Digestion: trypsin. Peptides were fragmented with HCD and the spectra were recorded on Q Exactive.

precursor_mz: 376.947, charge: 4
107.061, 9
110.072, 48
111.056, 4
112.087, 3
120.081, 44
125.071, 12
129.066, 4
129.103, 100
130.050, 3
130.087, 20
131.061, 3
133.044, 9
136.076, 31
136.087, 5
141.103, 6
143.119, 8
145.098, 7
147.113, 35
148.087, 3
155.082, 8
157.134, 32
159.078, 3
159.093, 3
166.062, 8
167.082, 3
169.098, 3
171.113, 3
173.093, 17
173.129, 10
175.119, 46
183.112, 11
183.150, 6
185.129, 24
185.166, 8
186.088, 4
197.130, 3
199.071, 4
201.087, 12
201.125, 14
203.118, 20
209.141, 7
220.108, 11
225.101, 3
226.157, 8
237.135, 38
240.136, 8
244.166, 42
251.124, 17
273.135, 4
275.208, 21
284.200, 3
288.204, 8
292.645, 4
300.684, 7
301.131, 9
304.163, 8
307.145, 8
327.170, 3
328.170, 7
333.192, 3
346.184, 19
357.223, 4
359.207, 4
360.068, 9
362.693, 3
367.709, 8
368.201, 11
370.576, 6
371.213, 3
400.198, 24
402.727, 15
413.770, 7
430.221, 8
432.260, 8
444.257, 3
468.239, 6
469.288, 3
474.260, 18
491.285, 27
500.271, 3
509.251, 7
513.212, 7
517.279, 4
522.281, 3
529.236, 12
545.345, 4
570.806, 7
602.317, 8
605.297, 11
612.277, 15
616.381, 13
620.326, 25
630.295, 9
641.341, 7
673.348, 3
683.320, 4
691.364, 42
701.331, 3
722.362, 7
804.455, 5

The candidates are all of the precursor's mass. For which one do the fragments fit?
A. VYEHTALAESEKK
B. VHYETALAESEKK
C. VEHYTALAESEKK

Result: B, VHYETALAESEKK. Series b and y, matched ions: 11 for A, 13 for B and 11 for C.

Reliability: 99%
Interpreted peaks:
Imm-H 110.072
y(1)-H2O 129.103
y(1)-NH3 130.087
Imm-Y 136.076
y(1) 147.113
a(2) 209.141
b(2) 237.135
y(2) 275.208
y(6)++ 346.184
b(3) 400.198
y(7)++ 402.727
y(4)-NH3 474.260
y(4) 491.285
b(4) 529.236
y(5)-H2O 602.317
b(5)-H2O 612.277
y(5) 620.326
b(5) 630.295
y(6)-H2O 673.348
b(6)-H2O 683.320
y(6) 691.364
b(6) 701.331
y(7) 804.455